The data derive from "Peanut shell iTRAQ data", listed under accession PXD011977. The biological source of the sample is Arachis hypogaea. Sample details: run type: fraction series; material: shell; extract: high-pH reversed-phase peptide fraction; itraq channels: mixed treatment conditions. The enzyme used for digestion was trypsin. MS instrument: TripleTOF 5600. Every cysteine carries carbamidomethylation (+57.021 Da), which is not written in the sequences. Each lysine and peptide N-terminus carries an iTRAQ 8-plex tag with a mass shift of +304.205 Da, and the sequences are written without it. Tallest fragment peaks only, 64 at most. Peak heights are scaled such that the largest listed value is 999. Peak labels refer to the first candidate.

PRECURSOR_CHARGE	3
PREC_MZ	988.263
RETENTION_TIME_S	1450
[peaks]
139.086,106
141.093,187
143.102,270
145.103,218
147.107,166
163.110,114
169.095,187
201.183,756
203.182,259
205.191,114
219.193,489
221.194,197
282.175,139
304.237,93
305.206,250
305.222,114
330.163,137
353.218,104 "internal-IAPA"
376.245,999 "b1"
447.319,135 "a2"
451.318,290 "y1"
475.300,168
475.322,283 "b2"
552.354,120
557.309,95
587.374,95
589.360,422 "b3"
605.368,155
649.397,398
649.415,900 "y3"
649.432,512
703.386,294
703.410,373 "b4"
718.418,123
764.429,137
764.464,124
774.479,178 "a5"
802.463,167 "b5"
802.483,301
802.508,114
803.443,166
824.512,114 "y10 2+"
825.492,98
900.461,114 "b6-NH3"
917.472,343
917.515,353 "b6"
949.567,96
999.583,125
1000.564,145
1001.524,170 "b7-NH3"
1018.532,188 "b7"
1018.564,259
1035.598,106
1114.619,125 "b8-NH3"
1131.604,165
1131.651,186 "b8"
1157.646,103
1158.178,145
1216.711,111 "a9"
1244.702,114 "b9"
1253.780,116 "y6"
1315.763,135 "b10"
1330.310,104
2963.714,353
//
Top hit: AVNNVN[+0.9840]TIIAPALIGKDPTK [0.90]
Mods: deamidation on N6
Theoretical neutral mass: 2961.7631 Da
Cleavages seen: 13 of 19
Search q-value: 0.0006
Neutral mass: 2961.767 Da
Residues the ladder does not order: P11-I14, G15-D17, P18-T19